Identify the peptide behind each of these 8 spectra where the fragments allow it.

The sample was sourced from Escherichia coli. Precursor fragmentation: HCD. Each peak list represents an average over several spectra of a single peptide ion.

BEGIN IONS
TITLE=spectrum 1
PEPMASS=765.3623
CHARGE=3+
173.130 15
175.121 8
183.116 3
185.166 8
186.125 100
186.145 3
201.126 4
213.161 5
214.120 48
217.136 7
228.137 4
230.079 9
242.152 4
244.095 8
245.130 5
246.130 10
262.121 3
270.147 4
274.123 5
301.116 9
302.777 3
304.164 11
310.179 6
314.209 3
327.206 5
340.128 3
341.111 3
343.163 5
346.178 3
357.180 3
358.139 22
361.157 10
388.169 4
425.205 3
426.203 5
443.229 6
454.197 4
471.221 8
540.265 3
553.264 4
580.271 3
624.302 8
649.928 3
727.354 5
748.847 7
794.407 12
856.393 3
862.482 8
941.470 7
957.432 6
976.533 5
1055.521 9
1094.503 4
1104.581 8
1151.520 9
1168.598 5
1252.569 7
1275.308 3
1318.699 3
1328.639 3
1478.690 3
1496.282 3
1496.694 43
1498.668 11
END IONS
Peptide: (+58.01)-GVINDAGIPFTGHTEFFEER, firm
PTMs: carboxymethylation on the N-terminus
Matched intensity: 33%
Protein match: 4-hydroxythreonine-4-phosphate dehydrogenase (pdxA, P19624)
Organism: Escherichia coli
Fragment matches: 1496.694 is y(12) | 358.139 is internal NDAG | 304.164 is y(2) | 301.116 is internal NDA | 1151.520 is y(9) | 175.121 is y(1) | 244.095 is internal DAG | 748.847 is y(12)++ | 1252.569 is y(10) | 957.432 is y(7) | 310.179 is b(3)-H2O | 727.354 is y(5) | 327.206 is internal VIN | 343.163 is internal IND | 242.152 is internal AGI | 1094.503 is y(8) | 425.205 is b(4)-NH3 | 346.178 is internal PFT | 1478.690 is y(12)-H2O | 856.393 is y(6) | 580.271 is y(4) | 540.265 is internal PFTGH | 357.180 is internal DAGI

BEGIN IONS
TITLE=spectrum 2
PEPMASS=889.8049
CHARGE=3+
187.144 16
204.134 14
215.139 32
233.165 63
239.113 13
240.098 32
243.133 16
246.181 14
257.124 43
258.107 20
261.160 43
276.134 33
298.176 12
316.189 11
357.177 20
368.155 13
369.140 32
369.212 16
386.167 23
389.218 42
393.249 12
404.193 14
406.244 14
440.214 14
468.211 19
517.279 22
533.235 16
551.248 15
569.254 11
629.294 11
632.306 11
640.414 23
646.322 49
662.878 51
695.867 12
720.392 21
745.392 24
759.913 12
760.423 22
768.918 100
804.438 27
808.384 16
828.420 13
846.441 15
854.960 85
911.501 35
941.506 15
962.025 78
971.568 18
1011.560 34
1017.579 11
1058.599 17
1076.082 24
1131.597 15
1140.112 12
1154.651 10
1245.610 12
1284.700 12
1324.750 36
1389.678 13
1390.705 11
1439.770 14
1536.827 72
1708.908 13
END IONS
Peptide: FQQEVTIT(+114.04)APNGLHTRPAAQFVK, firm
PTMs: a diglycine remnant of ubiquitin on T8
Matched intensity: 25%
Protein match: Phosphocarrier protein HPr (ptsH, P0AA04)
Organism: Escherichia coli
Fragment matches: 662.878 is y(12)++ | 261.160 is y(4)++ | 1324.750 is y(12) | 911.501 is y(16)++ | 276.134 is b(2) | 386.167 is internal QQE | 760.423 is y(7) | 357.177 is internal QEV | 533.235 is b(4) | 846.441 is b(7) | 246.181 is y(2) | 404.193 is b(3) | 828.420 is b(7)-H2O | 368.155 is internal QQE-H2O | 759.913 is y(14)-NH3++ | 393.249 is y(3) | 632.306 is b(5) | 1017.579 is y(9) | 1154.651 is y(10)

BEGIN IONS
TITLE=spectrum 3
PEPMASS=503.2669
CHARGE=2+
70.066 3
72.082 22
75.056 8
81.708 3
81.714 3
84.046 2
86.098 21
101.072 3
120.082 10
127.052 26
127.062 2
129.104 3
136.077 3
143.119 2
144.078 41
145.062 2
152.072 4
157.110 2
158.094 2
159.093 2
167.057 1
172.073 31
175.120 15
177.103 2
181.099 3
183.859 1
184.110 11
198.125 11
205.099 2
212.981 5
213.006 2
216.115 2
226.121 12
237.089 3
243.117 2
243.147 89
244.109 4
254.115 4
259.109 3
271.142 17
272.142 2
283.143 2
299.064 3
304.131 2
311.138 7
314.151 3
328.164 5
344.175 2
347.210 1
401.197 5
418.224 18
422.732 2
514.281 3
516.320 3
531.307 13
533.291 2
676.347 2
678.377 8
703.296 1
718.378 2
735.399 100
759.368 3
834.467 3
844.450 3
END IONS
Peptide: (+57.02)-NVGFIGWR, firm
PTMs: carbamidomethylation on the N-terminus
Matched intensity: 75%
Protein match: Aspartate-semialdehyde dehydrogenase (asd, P0A9Q9)
Organism: Escherichia coli
Fragment matches: 735.399 is y(6) | 243.147 is a(2) | 144.078 is a(1) | 172.073 is b(1) | 72.082 is immonium V | 86.098 is immonium L/I | 418.224 is y(3) | 271.142 is b(2) | 175.120 is y(1) | 531.307 is y(4) | 120.082 is immonium F | 678.377 is y(5) | 311.138 is b(3)-NH3 | 328.164 is b(3) | 401.197 is y(3)-NH3 | 244.109 is internal GW | 254.115 is b(2)-NH3 | 834.467 is y(7) | 514.281 is y(4)-NH3 | 718.378 is y(6)-NH3 | 158.094 is y(1)-NH3 | 177.103 is internal GF-CO | 344.175 is y(2)-NH3 | 205.099 is internal GF | 159.093 is immonium W | 157.110 is y(1)-H2O | 272.142 is b(2) isotope | 216.115 is internal GW-CO

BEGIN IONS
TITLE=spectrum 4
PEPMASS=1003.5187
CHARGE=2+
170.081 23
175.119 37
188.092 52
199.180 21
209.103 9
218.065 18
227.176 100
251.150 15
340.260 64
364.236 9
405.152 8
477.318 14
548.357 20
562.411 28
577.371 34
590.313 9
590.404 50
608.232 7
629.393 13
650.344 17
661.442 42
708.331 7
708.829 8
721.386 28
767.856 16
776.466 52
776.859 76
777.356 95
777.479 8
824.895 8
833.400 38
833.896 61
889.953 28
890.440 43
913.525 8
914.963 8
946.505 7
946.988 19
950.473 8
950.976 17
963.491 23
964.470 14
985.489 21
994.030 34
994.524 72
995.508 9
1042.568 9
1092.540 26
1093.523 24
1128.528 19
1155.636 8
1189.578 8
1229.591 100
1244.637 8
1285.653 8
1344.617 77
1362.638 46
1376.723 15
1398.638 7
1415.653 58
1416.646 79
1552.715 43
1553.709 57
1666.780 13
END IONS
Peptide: ILILHADHEQ(+0.98)NASTSTVR, tentative / ILILHADHEQN(+0.98)ASTSTVR, tentative
The doubt is over which residue is modified.
Protein match: Citrate synthase (gltA, P0ABH7)
Organism: Escherichia coli
Fragment matches under the best match: 227.176 is b(2) | 777.356 is y(14)++ | 1416.646 is y(13) | 994.524 is parent-H2O++ | 340.260 is b(3) | 833.896 is y(15)++ | 1553.709 is y(14) | 776.466 is b(7) | 590.404 is b(5) | 890.440 is y(16)++ | 661.442 is b(6) | 175.119 is y(1) | 562.411 is a(5) | 721.386 is y(7) | 1093.523 is y(10) | 199.180 is a(2) | 946.988 is y(17)++ | 650.344 is y(6) | 251.150 is internal LH | 477.318 is internal LILH | 964.470 is y(9) | 1666.780 is y(15) | 1042.568 is b(9) | 209.103 is internal HA | 364.236 is internal ILH | 1285.653 is b(11) | 777.479 is b(7) isotope | 708.829 is y(13)++ | 913.525 is b(8) | 824.895 is y(15)-H2O++ | 1398.638 is y(13)-H2O

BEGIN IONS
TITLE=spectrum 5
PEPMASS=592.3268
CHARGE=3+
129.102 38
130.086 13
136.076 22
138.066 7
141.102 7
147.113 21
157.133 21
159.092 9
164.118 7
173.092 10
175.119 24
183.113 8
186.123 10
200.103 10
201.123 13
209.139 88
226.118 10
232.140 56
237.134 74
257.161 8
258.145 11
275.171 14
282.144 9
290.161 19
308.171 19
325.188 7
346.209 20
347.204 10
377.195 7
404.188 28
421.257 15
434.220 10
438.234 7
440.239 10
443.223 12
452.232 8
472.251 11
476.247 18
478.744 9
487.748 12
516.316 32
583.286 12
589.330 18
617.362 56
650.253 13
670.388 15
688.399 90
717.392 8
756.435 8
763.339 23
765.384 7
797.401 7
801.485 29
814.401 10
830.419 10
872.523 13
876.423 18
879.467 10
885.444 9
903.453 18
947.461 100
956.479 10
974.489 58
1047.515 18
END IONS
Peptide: GGVGKTT(+57.02)SSAAIATGLAQK, good
PTMs: carbamidomethylation on T7
Matched intensity: 39%
Protein match: Septum site-determining protein MinD (minD, P0AEZ3)
Organism: Escherichia coli
Fragment matches: 688.399 is y(7) | 974.489 is b(11) | 617.362 is y(6) | 129.102 is y(1)-H2O | 516.316 is y(5) | 801.485 is y(8) | 147.113 is y(1) | 346.209 is y(3) | 903.453 is b(10) | 670.388 is y(7)-H2O | 275.171 is y(2) | 872.523 is y(9) | 130.086 is y(1)-NH3 | 487.748 is b(11)++ | 443.223 is b(10)-H2O++ | 258.145 is y(2)-NH3 | 186.123 is a(3) | 956.479 is b(11)-H2O | 814.401 is b(9)-H2O | 885.444 is b(10)-H2O | 478.744 is b(11)-H2O++ | 257.161 is y(2)-H2O | 452.232 is b(10)++

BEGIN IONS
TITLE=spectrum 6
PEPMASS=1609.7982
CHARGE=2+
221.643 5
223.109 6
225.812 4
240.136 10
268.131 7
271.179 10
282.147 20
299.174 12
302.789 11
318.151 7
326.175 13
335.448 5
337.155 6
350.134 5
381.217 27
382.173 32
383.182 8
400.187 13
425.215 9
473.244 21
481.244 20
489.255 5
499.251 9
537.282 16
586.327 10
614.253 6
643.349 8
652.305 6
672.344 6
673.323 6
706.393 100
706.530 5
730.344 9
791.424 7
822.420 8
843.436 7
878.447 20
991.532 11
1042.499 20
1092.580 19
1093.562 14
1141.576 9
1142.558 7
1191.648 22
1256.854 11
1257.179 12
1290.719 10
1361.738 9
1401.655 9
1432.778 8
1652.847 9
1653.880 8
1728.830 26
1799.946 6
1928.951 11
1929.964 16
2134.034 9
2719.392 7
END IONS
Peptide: (+58.01)-QLVYEGLDSLNEFGYAAVVTLGDPALYSR, good
PTMs: carboxymethylation on the N-terminus
Matched intensity: 42%
Protein match: Uncharacterized N-acetyltransferase YhbS (yhbS, P63417)
Organism: Escherichia coli
Fragment matches: 706.393 is y(6) | 381.217 is b(3)-H2O | 1191.648 is y(11) | 878.447 is y(8) | 282.147 is b(2)-H2O | 1092.580 is y(10) | 991.532 is y(9) | 1290.719 is y(12) | 1401.655 is b(12)-H2O | 1361.738 is y(13) | 730.344 is b(6)-H2O | 425.215 is y(3) | 1652.847 is y(16) | 1432.778 is y(14) | 843.436 is b(7)-H2O | 1799.946 is y(17) | 673.323 is b(5)-H2O | 350.134 is internal YEG

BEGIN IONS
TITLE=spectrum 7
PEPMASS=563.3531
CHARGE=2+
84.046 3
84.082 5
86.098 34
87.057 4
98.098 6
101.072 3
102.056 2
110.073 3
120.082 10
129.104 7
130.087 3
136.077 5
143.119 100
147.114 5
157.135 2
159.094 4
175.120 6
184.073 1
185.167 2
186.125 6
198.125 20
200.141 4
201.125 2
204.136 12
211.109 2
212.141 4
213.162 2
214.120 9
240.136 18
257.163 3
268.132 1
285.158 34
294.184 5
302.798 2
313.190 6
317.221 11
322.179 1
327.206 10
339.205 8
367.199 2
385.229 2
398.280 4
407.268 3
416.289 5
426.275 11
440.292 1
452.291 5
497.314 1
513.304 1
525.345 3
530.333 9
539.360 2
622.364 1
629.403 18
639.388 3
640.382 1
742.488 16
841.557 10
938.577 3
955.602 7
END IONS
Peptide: (+57.02)-LNVLVNVLGK, firm
PTMs: carbamidomethylation on the N-terminus
Matched intensity: 72%
Protein match: 2-oxoglutarate dehydrogenase E1 component (sucA, P0AFG3)
Organism: Escherichia coli
Fragment matches: 143.119 is a(1) | 86.098 is immonium L/I | 285.158 is b(2) | 629.403 is y(6) | 742.488 is y(7) | 204.136 is y(2) | 317.221 is y(3) | 426.275 is internal NVLV | 327.206 is internal NVL | 841.557 is y(8) | 530.333 is y(5) | 214.120 is internal NV | 129.104 is y(1)-H2O | 955.602 is y(9) | 313.190 is internal VNV | 186.125 is y(2)-H2O | 147.114 is y(1) | 84.082 is immonium K-NH3 | 416.289 is y(4) | 87.057 is immonium N | 398.280 is y(4)-H2O | 130.087 is y(1)-NH3 | 257.163 is a(2) | 938.577 is y(9)-NH3 | 367.199 is b(3)-NH3 | 213.162 is internal VL | 185.167 is internal VL-CO | 497.314 is b(4) | 268.132 is b(2)-NH3 | 513.304 is y(5)-NH3

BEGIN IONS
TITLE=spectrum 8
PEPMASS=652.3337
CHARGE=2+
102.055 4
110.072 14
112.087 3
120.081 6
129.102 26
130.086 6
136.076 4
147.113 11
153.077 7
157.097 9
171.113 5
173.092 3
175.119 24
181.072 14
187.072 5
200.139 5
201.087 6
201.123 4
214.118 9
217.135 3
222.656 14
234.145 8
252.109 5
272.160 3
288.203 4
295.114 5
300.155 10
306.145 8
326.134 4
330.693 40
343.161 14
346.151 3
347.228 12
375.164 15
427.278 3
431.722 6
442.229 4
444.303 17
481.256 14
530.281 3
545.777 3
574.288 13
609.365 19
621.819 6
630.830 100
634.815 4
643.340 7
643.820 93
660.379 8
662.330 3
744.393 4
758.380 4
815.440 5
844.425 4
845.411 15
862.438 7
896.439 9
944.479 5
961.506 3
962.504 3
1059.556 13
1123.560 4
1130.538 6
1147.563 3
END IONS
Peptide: (+43.01)-LGEVSDTDIRR, firm
PTMs: carbamylation on the N-terminus
Matched intensity: 49%
Protein match: Uronate isomerase (uxaC, P0A8G3)
Organism: Escherichia coli
Fragment matches: 643.820 is parent-NH3++ | 330.693 is y(5)++ | 129.102 is a(1) | 175.119 is y(1) | 444.303 is y(3) | 845.411 is y(7)-NH3 | 343.161 is b(3) | 481.256 is y(8)++ | 574.288 is y(10)++ | 214.118 is b(2) | 157.097 is b(1) | 660.379 is y(5) | 862.438 is y(7) | 1130.538 is y(10)-NH3 | 431.722 is y(7)++ | 944.479 is y(8)-NH3 | 187.072 is internal GE | 102.055 is immonium E | 844.425 is y(7)-H2O | 442.229 is b(4) | 758.380 is y(6)-NH3 | 545.777 is y(9)++ | 427.278 is y(3)-NH3 | 962.504 is y(8) isotope | 1147.563 is y(10) | 112.087 is immonium R-NH3 | 961.506 is y(8)